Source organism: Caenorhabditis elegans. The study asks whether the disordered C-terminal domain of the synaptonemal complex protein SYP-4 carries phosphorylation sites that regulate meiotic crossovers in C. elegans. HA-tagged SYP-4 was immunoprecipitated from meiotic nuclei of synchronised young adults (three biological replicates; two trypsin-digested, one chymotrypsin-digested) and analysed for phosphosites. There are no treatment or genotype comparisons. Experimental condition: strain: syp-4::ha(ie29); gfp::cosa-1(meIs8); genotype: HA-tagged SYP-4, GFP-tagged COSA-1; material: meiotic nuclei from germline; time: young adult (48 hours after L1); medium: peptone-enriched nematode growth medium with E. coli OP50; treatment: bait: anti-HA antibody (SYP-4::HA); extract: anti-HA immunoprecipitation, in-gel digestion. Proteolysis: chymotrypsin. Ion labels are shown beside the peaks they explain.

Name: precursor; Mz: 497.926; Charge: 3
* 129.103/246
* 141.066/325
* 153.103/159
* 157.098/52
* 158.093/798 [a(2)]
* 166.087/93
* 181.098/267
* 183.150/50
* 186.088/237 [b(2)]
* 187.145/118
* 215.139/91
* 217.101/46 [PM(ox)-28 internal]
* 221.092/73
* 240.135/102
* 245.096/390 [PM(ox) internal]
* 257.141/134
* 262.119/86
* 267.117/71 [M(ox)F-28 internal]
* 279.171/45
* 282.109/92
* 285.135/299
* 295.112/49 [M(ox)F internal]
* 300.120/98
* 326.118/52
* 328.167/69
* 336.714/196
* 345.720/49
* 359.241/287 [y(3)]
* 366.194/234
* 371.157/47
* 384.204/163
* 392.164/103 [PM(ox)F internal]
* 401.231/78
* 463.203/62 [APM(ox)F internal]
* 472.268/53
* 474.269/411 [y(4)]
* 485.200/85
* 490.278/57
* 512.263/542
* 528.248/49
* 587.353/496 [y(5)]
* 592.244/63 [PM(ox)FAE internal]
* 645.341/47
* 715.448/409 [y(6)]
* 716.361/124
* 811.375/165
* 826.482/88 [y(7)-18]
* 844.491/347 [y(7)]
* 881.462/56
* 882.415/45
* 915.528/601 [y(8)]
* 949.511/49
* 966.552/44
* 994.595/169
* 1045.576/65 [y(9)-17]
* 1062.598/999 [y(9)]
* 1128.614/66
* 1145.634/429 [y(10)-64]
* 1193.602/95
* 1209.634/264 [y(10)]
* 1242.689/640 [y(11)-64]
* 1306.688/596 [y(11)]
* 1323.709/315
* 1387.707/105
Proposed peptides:
#1 NAPM(ox)FAEKIDRAL - very strong
Mods: oxidation on M4; Theoretical neutral mass: 1490.7551 Da; Bonds covered: 9 of 12; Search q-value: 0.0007; Protein: Annexin (nex-1, G5EEA8); Organism: Caenorhabditis elegans; Order not fixed by the main ion series: N1-A2, R11-L13